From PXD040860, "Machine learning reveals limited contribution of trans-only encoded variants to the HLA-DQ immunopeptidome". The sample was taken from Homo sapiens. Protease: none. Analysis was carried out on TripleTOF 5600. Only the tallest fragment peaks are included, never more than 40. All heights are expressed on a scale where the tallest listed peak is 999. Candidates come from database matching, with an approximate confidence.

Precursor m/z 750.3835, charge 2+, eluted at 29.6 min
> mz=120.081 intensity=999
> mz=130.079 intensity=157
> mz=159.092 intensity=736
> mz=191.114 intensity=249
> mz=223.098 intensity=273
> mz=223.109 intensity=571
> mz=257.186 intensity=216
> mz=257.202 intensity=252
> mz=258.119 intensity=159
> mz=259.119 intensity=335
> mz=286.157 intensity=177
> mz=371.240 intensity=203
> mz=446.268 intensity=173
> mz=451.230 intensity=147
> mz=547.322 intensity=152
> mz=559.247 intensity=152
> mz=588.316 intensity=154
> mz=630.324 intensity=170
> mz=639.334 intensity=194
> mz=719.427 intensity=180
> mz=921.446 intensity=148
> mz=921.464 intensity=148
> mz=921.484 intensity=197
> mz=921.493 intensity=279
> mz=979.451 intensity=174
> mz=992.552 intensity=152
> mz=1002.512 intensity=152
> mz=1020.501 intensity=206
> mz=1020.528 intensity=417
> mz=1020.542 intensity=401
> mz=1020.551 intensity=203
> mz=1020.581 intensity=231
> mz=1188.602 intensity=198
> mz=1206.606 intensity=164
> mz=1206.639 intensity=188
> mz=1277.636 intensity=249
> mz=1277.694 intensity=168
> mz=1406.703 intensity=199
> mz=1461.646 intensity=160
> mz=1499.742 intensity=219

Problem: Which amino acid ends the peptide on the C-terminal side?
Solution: Glycine, symbol G.

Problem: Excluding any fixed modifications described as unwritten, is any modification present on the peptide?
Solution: Modifications to report: none.

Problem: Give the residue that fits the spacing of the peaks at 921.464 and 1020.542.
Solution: A gap of 99.078 fits valine (V), residue mass 99.068.

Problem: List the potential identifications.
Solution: LGKFTTASDVWAFG (confidence 99%)

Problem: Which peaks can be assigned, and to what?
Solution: 120.081 imm. F, 159.092 imm. W, 223.109 y2, 258.119 int WA, 286.157 int VW, 446.268 b4, 547.322 b5, 630.324 b12-H2O 2+, 639.334 b12 2+, 719.427 b7, 921.464 b9, 1002.512 b10-H2O, 1020.542 b10, 1188.602 b11-H2O, 1206.606 b11, 1277.636 b12, 1406.703 b13-H2O, 1499.742 precursor